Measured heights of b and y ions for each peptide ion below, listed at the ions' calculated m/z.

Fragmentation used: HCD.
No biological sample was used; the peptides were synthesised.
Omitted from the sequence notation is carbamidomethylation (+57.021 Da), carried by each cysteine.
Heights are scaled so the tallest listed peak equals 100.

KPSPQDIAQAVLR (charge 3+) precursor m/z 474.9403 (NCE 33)
157.097 12 b3^2
175.119 66 y1
226.155 20 b2
288.203 25 y2
313.187 5 b3
327.166 9 b6^2
387.271 24 y3
458.309 66 y4
538.298 19 b5
586.367 64 y5
653.325 100 b6
657.404 64 y6
766.409 24 b7
770.488 5 y7
837.446 13 b8
885.515 6 y8

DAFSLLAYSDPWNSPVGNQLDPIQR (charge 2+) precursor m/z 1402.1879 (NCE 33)
175.119 9 y1
187.071 4 b2
303.178 5 y2
334.140 4 b3
416.262 2 y3
421.172 7 b4
513.314 100 y4
534.256 6 b5
628.341 6 y5
647.340 6 b6
718.377 7 b7
719.376 3 y13^2
741.425 3 y6
860.942 1 y15^2
869.484 5 y7
881.440 2 b8
968.472 1 b9
983.527 3 y8
1040.548 13 y9
1139.617 2 y10
1236.670 21 y11
1323.702 13 y12
1437.745 6 y13
1623.824 1 y14
1720.877 23 y15
1835.903 2 y16
1922.936 4 y17

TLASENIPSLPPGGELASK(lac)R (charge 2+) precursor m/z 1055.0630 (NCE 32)
175.119 7 y1
215.139 6 b2
286.176 2 b3
373.208 3 b4
375.235 4 y2
502.251 4 b5
533.304 2 y4
542.293 3 y10^2
616.294 9 b6
642.351 2 y12^2
646.388 1 y5
729.378 24 b7
832.452 2 y7
889.474 3 y8
986.527 4 y9
1026.547 4 b10
1083.579 76 y10
1123.599 1 b11
1196.663 3 y11
1283.695 3 y12
1380.748 100 y13
1607.875 1 y15
1894.987 1 y18

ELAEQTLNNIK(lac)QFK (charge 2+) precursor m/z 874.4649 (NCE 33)
147.113 23 y1
243.134 53 b2
294.181 37 y2
314.171 27 b3
422.240 36 y3
443.214 10 b4
571.272 4 b5
622.356 100 y4
672.320 5 b6
735.440 22 y5
849.483 37 y6
963.526 92 y7
1076.610 62 y8
1126.574 4 b10
1177.658 85 y9
1305.716 36 y10
1434.759 17 y11
1505.796 14 y12

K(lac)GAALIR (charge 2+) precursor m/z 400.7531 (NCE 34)
175.119 100 y1
258.145 6 b2
288.203 7 y2
329.182 6 b3
400.219 26 b4
401.287 22 y3
472.324 6 y4
600.383 5 y6

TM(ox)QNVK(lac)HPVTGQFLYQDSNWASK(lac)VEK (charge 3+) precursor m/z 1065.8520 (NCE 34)
147.113 100 y1
575.340 56 y4
662.372 74 y5
733.409 69 y6
919.488 32 y7
927.435 51 b7
1033.531 42 y8
1120.563 36 y9
1123.556 53 b9
1235.590 35 y10
1526.712 38 y12

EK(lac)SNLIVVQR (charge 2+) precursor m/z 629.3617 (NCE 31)
175.119 45 y1
303.178 27 y2
307.703 1 y5^2
330.166 34 b2
402.246 55 y3
417.198 19 b3
501.314 87 y4
564.840 4 y9^2
614.398 68 y5
727.482 30 y6
757.409 5 b6
841.525 32 y7
928.557 100 y8